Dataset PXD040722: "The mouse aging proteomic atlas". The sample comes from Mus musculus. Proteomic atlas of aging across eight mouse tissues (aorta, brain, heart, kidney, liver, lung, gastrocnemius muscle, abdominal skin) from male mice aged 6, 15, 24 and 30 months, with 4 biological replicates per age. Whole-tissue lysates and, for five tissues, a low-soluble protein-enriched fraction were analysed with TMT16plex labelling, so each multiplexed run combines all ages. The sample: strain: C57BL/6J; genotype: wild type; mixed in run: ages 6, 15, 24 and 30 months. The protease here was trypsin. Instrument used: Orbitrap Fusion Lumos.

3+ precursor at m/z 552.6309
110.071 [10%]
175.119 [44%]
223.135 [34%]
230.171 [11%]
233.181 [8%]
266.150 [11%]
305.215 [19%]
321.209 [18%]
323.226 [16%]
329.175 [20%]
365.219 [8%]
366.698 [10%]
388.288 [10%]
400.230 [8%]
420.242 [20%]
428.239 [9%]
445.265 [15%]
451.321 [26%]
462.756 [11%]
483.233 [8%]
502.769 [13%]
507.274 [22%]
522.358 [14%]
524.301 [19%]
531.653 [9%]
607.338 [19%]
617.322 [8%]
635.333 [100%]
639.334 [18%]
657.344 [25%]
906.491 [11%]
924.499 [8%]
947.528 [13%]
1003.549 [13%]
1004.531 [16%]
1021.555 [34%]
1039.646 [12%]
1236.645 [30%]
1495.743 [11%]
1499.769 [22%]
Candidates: {"[+304.2071]-DSQPPAVPDNRR": 0.99}
PTMs: a TMTpro tag on the N-terminus
Theoretical neutral mass: 1654.8712 Da
Error: -0.2 ppm
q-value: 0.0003
Source protein: Pericentriolar material 1 protein (Pcm1, Q9R0L6)
Position in protein: 355-366
Taxon: Mus musculus
Residues whose order the peaks leave open: P5-V7, P8-D9, N10-R11
Peak annotations: 175.119 y1 | 445.265 y3 | 223.135 y3 2+ | 657.344 y5 | 329.175 y5 2+ | 924.499 y8 | 462.756 y8 2+ | 1021.555 y9 | 1236.645 y11 | 420.242 b1 | 507.274 b2 | 635.333 b3 | 428.239 y3-NH3 | 639.334 y5-H2O | 906.491 y8-H2O | 1003.549 y9-H2O | 1004.531 y9-NH3 | 502.769 y9-NH3 2+ | 617.322 b3-H2O | 607.338 a3 | 266.150 internal PPA | 365.219 internal PPAV | 483.233 internal PDNR | 305.215 whole tag